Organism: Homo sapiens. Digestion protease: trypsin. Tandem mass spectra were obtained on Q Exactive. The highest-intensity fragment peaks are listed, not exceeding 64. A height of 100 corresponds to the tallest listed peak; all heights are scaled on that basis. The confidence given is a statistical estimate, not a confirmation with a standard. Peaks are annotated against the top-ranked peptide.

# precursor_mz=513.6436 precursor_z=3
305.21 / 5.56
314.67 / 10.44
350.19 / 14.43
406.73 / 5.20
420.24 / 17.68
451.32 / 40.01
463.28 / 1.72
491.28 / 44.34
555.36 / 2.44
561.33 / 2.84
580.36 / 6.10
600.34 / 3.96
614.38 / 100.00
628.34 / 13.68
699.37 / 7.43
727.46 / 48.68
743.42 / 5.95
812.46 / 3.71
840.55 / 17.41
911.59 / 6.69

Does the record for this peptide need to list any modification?
Yes. Modification(s): a TMTpro tag on the N-terminus and a TMTpro tag on K8.

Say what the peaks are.
y1+ +K(tmtpro) (451.32), y2+ +Y (614.38), y3+ +I (727.46), y4+ +L (840.55), y5+ +A (911.59), b1+ +(tmtpro)-D (420.24), b2+ +A (491.28), b3+ +H (628.34), b3++ (314.67), b4+ +A (699.37), b4++ (350.19), b5+ +L (812.46), b5++ (406.73), a3+ (600.34), tag ion (305.21)

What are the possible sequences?
(tmtpro)-DAHALIYK(tmtpro), probability 99%

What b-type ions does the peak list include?
b1, b2, b3, b4 and b5.

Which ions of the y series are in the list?
y1, y2, y3, y4 and y5.

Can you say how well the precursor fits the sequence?
Compared with the calculated m/z (513.6444), the error amounts to -1.5 ppm.

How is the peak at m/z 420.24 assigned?
m/z 420.24 corresponds to b1+, i.e. the first residue (D), charge 1+.